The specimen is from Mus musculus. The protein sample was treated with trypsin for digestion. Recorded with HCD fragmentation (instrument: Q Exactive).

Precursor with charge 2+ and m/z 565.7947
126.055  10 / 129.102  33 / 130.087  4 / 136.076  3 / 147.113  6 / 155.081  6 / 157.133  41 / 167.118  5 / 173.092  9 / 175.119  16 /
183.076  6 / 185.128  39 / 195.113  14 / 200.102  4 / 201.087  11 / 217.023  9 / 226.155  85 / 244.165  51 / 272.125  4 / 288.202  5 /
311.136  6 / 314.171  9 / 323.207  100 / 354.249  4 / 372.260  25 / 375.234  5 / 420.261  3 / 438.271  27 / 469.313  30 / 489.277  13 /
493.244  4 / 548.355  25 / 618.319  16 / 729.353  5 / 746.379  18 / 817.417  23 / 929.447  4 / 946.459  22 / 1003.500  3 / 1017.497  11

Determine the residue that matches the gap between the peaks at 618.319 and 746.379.
A difference of 128.060 is observed; it matches glutamine (Q), residue mass 128.059.

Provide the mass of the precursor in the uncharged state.
Neutral mass: 1129.575 Da; formula: (m/z − 1.00728) × 2.

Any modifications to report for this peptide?
None.

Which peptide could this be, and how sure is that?
LAEAQENSLR, almost certain, 99%

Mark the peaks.
a2 at 157.133, b2 at 185.128, y7 at 817.417, y8 at 946.459, y6 at 746.379, y5 at 618.319, y1 at 175.119, y4 at 489.277, y9 at 1017.497, b3 at 314.171, y2 at 288.202, y3 at 375.234, b2-H2O at 167.118, y6-NH3 at 729.353, internal AEA at 272.125

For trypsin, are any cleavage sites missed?
No missed cleavages.